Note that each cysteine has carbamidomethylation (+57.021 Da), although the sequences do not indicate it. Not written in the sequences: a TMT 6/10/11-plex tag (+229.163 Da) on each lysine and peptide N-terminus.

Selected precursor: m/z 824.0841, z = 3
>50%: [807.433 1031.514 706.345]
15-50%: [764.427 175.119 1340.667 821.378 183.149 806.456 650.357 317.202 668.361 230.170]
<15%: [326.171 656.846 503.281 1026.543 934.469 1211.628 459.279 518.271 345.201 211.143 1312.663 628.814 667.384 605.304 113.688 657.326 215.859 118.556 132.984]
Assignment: DRPLEADGQEVPLDTSGSQAR
Match probability: 99%
Modifications: only the fixed ones
Elemental formula: C99[13C]4H169N30[15N]O39
Calculated mass: 2469.2298 Da
Error: +0.3 ppm
Matched intensity: 58%
Backbone bonds with an ion: 12 of 20
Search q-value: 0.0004
Fragment assignments:
y1: 175.119
y5: 518.271
y6: 605.304
y7: 706.345
y8: 821.378
y9: 934.469
y10: 1031.514
y19 3+: 657.326
b1: 345.201
b7: 1026.543
b9: 1211.628
b10: 1340.667
a1: 317.202
int. PL-CO: 183.149
int. PL: 211.143
int. EVP: 326.171
tag ion: 230.170

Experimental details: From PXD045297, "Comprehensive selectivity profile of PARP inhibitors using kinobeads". The origin of the sample is Homo sapiens. Protein cleavage by trypsin.